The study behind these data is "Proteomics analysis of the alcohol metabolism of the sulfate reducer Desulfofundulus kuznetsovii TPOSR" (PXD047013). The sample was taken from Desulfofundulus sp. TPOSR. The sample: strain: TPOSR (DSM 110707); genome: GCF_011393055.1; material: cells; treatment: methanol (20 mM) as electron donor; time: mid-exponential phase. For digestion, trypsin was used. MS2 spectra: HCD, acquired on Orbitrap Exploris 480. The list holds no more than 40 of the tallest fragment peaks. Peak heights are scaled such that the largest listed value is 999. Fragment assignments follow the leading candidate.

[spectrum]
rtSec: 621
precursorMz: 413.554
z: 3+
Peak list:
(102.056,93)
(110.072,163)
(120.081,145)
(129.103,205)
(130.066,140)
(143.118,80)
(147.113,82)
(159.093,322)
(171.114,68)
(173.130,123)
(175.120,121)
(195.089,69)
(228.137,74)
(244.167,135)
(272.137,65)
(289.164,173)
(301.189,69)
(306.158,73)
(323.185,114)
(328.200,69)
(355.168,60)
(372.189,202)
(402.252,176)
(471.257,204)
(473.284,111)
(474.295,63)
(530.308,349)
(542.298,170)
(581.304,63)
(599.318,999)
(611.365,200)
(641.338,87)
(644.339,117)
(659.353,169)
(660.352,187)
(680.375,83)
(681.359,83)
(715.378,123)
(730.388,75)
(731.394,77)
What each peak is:
175.120: y1 +R
289.164: y2 +N
402.252: y3 +I
473.284: y4 +A
530.308: y5 +G
659.353: y6 +E
730.388: y7 +A
323.185: b3 +KGH
272.137: y2-NH3
641.338: y6-H2O
306.158: b3-NH3
102.056: imm. E
110.072: imm. H
159.093: imm. W
Rank 1: KGHWAEGAINR
Match confidence: 99%
Calculated monoisotopic mass: 1237.6316 Da | Intensity explained: 35% | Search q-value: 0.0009 | Measured neutral mass: 1237.640 Da | Specificity: one end was not made by the enzyme